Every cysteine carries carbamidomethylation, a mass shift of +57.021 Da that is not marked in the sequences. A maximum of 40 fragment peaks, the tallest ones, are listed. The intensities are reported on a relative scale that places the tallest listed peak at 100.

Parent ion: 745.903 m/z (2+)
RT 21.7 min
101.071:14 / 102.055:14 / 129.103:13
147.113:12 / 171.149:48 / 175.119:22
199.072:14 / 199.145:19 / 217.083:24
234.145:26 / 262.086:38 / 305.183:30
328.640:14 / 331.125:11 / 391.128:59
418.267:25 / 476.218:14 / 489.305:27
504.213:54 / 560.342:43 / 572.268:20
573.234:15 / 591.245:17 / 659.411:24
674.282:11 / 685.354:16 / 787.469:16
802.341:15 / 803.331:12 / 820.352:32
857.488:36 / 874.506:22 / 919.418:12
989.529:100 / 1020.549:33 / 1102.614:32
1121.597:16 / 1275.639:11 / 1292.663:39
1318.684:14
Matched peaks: 101.071 -> Q immonium | 171.149 -> a2 | 175.119 -> y1 | 199.145 -> b2 | 857.488 -> y7 | 1020.549 -> y8 | 1121.597 -> y9 | 1275.639 -> y11-NH3 | 1292.663 -> y11
First choice: VVGNTYINQVLDR
Conf.: good, 90%
Elemental formula: C65H107N19O21
Calculated mass: 1489.7889 Da
Measured neutral mass: 1489.791 Da
Residues the ladder does not order: G3-N4, I7-D12

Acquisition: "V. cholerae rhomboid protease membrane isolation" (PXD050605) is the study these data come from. Biological source: Vibrio cholerae O1 biovar El Tor str. N16961. Conditions of this sample: strain: N16961; material: membrane fraction; fraction: gel band 10. Proteolysis was carried out with trypsin. Acquired on Orbitrap Fusion Lumos.